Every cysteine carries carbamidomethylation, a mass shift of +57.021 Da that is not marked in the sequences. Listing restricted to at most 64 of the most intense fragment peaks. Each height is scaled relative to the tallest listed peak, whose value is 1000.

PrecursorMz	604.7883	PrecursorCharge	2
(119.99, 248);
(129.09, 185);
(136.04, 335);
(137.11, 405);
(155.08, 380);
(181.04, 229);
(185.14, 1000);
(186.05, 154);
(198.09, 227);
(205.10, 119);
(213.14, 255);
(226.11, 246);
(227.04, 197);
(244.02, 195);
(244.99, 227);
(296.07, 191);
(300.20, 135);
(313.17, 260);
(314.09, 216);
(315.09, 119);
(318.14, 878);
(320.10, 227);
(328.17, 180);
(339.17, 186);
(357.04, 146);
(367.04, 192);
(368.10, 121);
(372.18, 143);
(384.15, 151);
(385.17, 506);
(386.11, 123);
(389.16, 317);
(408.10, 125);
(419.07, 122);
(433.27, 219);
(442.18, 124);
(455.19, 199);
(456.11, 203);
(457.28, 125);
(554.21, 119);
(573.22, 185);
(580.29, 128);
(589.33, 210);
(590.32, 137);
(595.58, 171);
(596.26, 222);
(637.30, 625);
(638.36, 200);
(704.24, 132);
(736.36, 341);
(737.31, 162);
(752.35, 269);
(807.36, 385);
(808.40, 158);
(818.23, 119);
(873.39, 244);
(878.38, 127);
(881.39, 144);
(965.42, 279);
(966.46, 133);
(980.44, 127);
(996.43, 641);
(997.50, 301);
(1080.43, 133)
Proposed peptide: QDSAAVGFDYK[Label:13C(6)15N(2)] - firm
Elemental formula: C47[13C]6H77N11[15N]2O19 | Calculated monoisotopic mass: 1207.5601 Da | Mass error: +1.6 ppm | Cleavages seen: 10 of 10 | Source protein: Src substrate cortactin (CTTN, Q14247) | Location: 280-290 | Species: Homo sapiens | Observed mass: 1207.562 Da
Peaks accounted for: 155.08 [y1]; 318.14 [y2]; 433.27 [y3]; 580.29 [y4]; 637.30 [y5]; 736.36 [y6]; 807.36 [y7]; 878.38 [y8]; 965.42 [y9]; 1080.43 [y10]; 244.02 [b2]; 137.11 [y1-H2O]; 300.20 [y2-H2O]; 226.11 [b2-H2O]; 313.17 [b3-H2O]; 384.15 [b4-H2O]; 385.17 [b4-NH3]; 455.19 [b5-H2O]; 456.11 [b5-NH3]; 554.21 [b6-H2O]; 873.39 [b9-H2O]; 119.99 [imm(F)]; 136.04 [imm(Y)]; 386.11 [b4-NH3+i]; 638.36 [y5+i]; 737.31 [y6+i]; 808.40 [y7+i]; 966.46 [y9+i]

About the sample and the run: Sample organism: Homo sapiens. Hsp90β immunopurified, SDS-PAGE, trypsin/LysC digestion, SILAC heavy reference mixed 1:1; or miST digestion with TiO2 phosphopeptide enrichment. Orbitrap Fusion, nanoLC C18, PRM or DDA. Note that the instrument was Orbitrap Fusion. Low-resolution MS/MS; allow 0.5 m/z on fragment masses.